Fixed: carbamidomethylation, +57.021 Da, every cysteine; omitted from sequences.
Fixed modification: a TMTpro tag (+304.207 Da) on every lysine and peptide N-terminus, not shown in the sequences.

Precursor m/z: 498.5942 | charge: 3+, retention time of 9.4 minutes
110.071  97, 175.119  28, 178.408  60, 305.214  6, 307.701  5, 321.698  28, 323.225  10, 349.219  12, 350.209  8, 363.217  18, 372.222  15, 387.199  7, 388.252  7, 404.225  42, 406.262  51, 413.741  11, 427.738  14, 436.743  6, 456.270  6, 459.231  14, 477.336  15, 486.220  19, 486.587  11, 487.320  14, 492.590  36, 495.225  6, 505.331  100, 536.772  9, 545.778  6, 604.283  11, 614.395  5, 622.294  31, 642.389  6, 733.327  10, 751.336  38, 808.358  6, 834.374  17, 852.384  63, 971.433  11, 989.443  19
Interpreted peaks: y1 175.12, y3 404.23, y4 622.29, y5 751.34, y6 852.38, y7 989.44, y7^2 495.23, b1 406.26, b2 505.33, b3 642.39, b3^2 321.70, b4^2 372.22, b5^2 436.74, b6^2 545.78, y3-NH3 387.20, y4-H2O 604.28, y5-H2O 733.33, y6-H2O 834.37, y7-H2O 971.43, y7-H2O^2 486.22, b2-H2O 487.32, b4-H2O^2 363.22, b5-H2O^2 427.74, b6-H2O^2 536.77, a2 477.34, a3 614.40, precursor-H2O^3 492.59, immonium H 110.07, whole tag 305.21
Leading candidate: TVHTEW[+31.9898]TQR (90%)
Formula: C58[13C]7H101N17[15N]2O21
Intensity explained: 83%
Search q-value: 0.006
Species: Homo sapiens
Neutral mass: 1492.761 Da

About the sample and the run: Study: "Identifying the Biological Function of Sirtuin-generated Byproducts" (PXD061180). Sample organism: Homo sapiens. Conditions of this sample: strain: HCT116; material: cell lysate; extract: soluble fraction after 48-58 °C heat gradient; multiplexed treatments: water control, O-acetyl-ADP-ribose, ADP-ribose, nicotinamide, NAD, AMP (1 mM each). Enzyme used for proteolysis: trypsin. Instrument: Orbitrap Fusion Lumos; fragmentation: HCD.